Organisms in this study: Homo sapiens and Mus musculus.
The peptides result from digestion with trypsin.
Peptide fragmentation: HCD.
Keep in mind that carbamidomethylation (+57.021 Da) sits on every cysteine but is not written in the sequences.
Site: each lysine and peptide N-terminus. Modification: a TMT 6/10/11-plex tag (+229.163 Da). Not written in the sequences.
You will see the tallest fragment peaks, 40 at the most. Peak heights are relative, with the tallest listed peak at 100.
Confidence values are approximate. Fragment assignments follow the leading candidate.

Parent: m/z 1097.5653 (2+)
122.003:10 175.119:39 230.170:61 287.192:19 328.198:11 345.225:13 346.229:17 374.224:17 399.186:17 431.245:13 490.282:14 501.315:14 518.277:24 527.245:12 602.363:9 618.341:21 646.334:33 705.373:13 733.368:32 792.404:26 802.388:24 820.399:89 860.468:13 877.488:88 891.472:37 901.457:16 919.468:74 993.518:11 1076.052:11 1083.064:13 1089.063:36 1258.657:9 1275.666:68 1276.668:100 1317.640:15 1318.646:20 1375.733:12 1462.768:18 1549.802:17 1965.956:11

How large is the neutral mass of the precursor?
2193.116 Da, where the mass equals 2 times (m/z − 1.00728).

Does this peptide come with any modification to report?
No reportable modification.

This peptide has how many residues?
Residues: 20.

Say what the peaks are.
- y1 +R, 175.119
- y3 +GI, 345.225
- y5 +GV, 501.315
- y6 +T, 602.363
- y8 +QF, 877.488
- y12, 1275.666
- b1 +G, 287.192
- b2 +S, 374.224
- b3 +G, 431.245
- b4 +S, 518.277
- b5 +Q, 646.334
- b6 +S, 733.368
- b7 +S, 820.399
- b8 +V, 919.468
- b12, 1317.640
- y3-NH3, 328.198
- y8-NH3, 860.468
- b7-H2O, 802.388
- b8-H2O, 901.457
- a2, 346.229
- a4, 490.282
- a5, 618.341
- a6, 705.373
- a7, 792.404
- a8, 891.472
- precursor-NH3^2, 1089.063
- int(PSVD), 399.186
- int(PSVDQ), 527.245
- whole tag, 230.170
- y12 iso1, 1276.668
- b12 iso1, 1318.646

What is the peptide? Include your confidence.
{"GSGSQSSVPSVDQFTGVGIR": 0.99}

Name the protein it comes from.
Structural maintenance of chromosomes protein 3 (SMC3, Q9UQE7, Homo sapiens), residues 1080 to 1099; number of other genes with the same peptide: 1.

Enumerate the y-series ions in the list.
y1, y3, y5, y6, y8 and y12.

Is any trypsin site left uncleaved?
Missed sites: 0.

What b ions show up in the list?
b1, b2, b3, b4, b5, b6, b7, b8 and b12.